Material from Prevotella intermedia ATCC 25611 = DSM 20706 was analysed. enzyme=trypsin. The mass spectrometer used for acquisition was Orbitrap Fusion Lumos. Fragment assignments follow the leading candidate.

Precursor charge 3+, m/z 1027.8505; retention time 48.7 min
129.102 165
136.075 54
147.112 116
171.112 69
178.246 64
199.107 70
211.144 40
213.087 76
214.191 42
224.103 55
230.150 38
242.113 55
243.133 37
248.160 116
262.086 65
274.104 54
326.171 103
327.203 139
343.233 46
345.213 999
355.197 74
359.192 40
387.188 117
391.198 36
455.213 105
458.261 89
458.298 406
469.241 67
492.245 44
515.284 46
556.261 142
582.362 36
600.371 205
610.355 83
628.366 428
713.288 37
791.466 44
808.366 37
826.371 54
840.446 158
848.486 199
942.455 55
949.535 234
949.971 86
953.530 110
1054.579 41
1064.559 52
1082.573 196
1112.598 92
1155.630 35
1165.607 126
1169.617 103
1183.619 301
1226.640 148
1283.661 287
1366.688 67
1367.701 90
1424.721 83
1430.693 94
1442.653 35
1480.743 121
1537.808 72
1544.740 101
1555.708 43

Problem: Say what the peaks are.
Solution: 147.11 y1, 248.16 y2, 345.21 y3, 458.30 y4, 791.47 y7, 848.49 y8, 949.54 y9, 1112.60 y10, 1169.62 y11, 1226.64 y12, 1283.66 y13, 1430.69 y14, 1544.74 y15, 949.97 y19(2+), 343.23 b3, 458.26 b4, 515.28 b5, 628.37 b6, 840.45 b8, 953.53 b9, 1082.57 b10, 1183.62 b11, 1367.70 b13, 1424.72 b14, 1537.81 b15, 129.10 y1-H2O, 230.15 y2-H2O, 327.20 y3-H2O, 1480.74 y15-CH4SO, 610.36 b6-H2O, 1064.56 b10-H2O, 1165.61 b11-H2O, 214.19 a2, 600.37 a6, 1054.58 a10, 1155.63 a11, 171.11 int GL, 199.11 int TP, 211.14 int LP, 213.09 int PD, 224.10 int PSG-H2O, 242.11 int PSG, 243.13 int LE, 262.09 int NM[+15.9949], 274.10 int TDG, 326.17 int LPD, 355.20 int PSGI, 387.19 int ITDG, 391.20 int GYGI, 455.21 int PDLE, 469.24 int PSGIN, 556.26 int PDLET, 136.08 Imm-Y

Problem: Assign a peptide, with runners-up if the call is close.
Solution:
- KITDGLPDLETPSGINM[+15.9949]GGGYTGYGILPTK - 99%

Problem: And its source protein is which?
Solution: Uncharacterized protein (CTM46_04200, A0A2D3LJK6), residues 145 to 174.

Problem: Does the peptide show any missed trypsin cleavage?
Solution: Yes; the enzyme missed 1, after K1.

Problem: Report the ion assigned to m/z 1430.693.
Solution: m/z 1430.693 is labelled y14, which refers to the last 14 residues (MGGGYTGYGILPTK), charge 1+.

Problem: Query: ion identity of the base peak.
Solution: It is y3 at m/z 345.213: the last 3 residues (PTK), charge 1+.